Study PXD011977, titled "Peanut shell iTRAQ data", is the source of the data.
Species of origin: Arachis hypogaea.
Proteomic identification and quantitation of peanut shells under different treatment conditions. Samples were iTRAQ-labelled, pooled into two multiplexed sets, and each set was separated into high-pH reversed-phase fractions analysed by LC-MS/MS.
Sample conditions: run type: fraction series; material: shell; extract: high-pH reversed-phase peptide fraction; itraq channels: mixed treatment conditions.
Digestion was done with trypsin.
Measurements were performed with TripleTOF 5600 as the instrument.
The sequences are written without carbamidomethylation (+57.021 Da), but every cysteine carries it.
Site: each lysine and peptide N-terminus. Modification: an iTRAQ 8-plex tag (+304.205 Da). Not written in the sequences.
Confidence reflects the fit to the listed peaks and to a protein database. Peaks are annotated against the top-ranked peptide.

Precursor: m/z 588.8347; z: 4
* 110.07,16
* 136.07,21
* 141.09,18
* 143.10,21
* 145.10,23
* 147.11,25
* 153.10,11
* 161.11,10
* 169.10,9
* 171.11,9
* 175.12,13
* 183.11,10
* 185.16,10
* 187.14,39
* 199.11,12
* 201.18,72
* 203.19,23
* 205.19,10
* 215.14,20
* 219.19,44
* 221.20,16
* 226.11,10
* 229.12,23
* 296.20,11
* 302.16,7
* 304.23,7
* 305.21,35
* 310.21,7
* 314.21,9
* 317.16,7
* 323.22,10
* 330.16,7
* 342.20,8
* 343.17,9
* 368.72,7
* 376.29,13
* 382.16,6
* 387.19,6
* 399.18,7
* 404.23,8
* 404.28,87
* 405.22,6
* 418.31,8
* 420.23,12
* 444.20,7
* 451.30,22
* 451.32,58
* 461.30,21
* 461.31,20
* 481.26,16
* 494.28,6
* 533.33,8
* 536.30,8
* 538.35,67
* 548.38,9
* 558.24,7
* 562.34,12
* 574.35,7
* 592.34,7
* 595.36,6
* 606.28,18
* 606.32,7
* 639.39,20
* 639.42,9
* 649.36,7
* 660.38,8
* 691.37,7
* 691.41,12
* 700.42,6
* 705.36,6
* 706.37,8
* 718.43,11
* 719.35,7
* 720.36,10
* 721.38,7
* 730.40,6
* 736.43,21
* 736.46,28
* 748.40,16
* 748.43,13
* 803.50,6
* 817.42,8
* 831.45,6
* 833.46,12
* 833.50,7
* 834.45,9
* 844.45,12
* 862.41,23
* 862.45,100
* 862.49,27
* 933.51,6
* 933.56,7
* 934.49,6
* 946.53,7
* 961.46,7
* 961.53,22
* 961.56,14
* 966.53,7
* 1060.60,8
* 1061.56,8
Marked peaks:
* 451.32 = y1 +K
* 538.35 = y2 +S
* 639.39 = y3 +T
* 736.46 = y4 +P
* 368.72 = y4++
* 946.53 = y15++
* 404.28 = b1 +V
* 461.31 = b2 +G
* 748.40 = b5 +ETG
* 862.45 = b6 +N
* 961.53 = b7 +V
* 1060.60 = b8 +V
* 718.43 = y4-H2O
* 833.46 = y5-NH3
* 1061.56 = y7-NH3
* 966.53 = y16-NH3++
* 730.40 = b5-H2O
* 844.45 = b6-H2O
* 376.29 = a1
* 562.34 = a3
Likeliest peptide: VGETGNVVLTIDNPTSK
Confidence in the match: almost certain
PTMs: only the fixed ones | Monoisotopic mass: 2351.3158 Da | Mass error: -2.6 ppm | Backbone bonds with an ion: 10 of 16 | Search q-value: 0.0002 | Taxon: Arachis hypogaea | Observed mass: 2351.310 Da | Order not shown by the fragments: E3-G5, L9-N13